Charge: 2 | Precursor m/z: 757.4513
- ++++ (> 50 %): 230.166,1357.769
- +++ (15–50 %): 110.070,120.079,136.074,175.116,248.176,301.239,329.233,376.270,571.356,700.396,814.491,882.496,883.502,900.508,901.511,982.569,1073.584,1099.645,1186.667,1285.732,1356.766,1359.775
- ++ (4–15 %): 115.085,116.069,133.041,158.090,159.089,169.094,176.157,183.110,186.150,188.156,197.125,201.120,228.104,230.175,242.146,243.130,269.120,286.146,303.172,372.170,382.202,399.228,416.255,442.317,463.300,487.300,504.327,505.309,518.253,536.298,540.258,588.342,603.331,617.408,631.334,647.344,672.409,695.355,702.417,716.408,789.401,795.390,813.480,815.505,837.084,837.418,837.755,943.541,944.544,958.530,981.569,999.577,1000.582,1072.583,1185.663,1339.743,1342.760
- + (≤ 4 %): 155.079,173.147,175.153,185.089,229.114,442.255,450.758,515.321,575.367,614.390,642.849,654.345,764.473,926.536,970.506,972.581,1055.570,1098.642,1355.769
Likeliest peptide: [+229.1629]-VIEELSVVLQR 0.99
Chemical formula: C65[13C]4H121N16[15N]O20 | Monoisotopic mass: 1512.9078 Da | Bonds covered: 10 of 10 | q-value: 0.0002 | Protein match: Arf-GAP with Rho-GAP domain, ANK repeat and PH domain-containing protein 2 (Arap2, Q8BZ05) | Organism: Mus musculus | Stretches of unproven order: none
Matched peaks: cleaved tag (230.166), y1 (175.116), a1 (301.239), b1 (329.233), b4 (700.396), b6 (900.508), b3 (571.356), b6-H2O (882.496), y10 (1185.663), b5 (813.480), b2 (442.317), b7-H2O (981.569), y9 (1072.583), y8 (943.541), y2-NH3 (286.146), IEE internal (372.170), y1-NH3 (158.090), y2 (303.172), y3-NH3 (399.228), y3 (416.255), b7 (999.577), b8 (1098.642), y4 (515.321), y5 (614.390)

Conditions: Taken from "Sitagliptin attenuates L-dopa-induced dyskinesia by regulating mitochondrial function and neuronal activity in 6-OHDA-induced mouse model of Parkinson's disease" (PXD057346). Source species: Mus musculus. Sample conditions: run type: fraction series; material: striatum; mixed conditions: vehicle + L-dopa and sitagliptin + L-dopa; fraction: fraction 07. Digestion of the proteins employed trypsin. Data were collected with HCD fragmentation on Orbitrap Exploris 240.